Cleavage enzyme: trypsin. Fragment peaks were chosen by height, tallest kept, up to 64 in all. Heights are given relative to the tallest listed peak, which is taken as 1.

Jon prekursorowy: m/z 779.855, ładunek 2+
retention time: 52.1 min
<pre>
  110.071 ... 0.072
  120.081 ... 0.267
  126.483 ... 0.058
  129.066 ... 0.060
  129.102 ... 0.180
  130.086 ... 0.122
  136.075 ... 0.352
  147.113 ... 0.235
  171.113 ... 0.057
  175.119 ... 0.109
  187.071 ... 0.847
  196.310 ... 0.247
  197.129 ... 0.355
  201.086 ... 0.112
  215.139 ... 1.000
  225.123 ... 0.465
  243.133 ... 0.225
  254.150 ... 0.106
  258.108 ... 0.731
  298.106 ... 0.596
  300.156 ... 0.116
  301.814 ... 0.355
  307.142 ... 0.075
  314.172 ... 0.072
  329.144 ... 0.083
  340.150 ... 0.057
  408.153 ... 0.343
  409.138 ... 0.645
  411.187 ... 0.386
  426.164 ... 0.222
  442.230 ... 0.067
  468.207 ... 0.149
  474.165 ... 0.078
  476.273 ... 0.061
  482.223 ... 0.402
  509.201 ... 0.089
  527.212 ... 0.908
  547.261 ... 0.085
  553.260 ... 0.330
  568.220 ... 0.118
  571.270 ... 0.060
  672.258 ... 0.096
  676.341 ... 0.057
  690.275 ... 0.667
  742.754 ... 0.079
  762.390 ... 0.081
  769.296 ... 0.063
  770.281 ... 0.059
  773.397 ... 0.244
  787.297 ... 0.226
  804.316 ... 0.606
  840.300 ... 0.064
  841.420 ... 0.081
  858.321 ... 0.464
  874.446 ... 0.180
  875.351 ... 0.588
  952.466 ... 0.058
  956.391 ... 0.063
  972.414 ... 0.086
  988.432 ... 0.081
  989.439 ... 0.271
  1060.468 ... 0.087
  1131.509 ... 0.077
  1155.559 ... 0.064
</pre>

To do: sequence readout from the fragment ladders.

In neutral form, the 2+ precursor at m/z 779.855 has a mass of 1557.695 Da.

y series, reading in from the C-terminus, initial value water plus a proton (19.018):
y1 147.113: +128.095 = K
y2 298.106: +150.993 = C(+47.98)
y3 426.164: +128.058 = Q
y4 527.212: +101.048 = T
y5 690.275: +163.063 = Y
y6 804.316: +114.041 = N
y7 875.351: +71.035 = A
y8 988.432: +113.081 = L/I
Taking the last y ion from MH+ leaves 570.27 = an open gap

Series: b; read from: N-terminus; start: a proton (1.007):
b2 243.133: +242.126 = a mass that would fit E + L/I, or K + N
b3 300.156: +57.023 = G
b ion 571.270: +271.114 = a mass that would fit D + R

From these steps alone: <242.126>G<271.114>LANYTQC[+47.9847]K. Read L as L or I.

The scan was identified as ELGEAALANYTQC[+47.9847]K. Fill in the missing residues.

EL accounts for the 242.126 gap (calc. 242.127).
EAA accounts for the 271.114 gap (calc. 271.117).
Peptide mass: 1557.698 Da (calculated).

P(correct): 90%
Matched peaks: 147.11: y1 | 298.11: y2 | 426.16: y3 | 527.21: y4 | 690.28: y5 | 804.32: y6 | 875.35: y7 | 988.43: y8 | 243.13: b2 | 300.16: b3 | 571.27: b6 | 129.10: y1-H2O | 130.09: y1-NH3 | 408.15: y3-H2O | 409.14: y3-NH3 | 509.20: y4-H2O | 672.26: y5-H2O | 787.30: y6-NH3 | 858.32: y7-NH3 | 225.12: b2-H2O | 411.19: b4-H2O | 482.22: b5-H2O | 553.26: b6-H2O | 215.14: a2 | 171.11: int. LG | 187.07: int. GE | 201.09: int. EA | 258.11: int. GEA | 329.14: int. GEAA | 136.08: Y immonium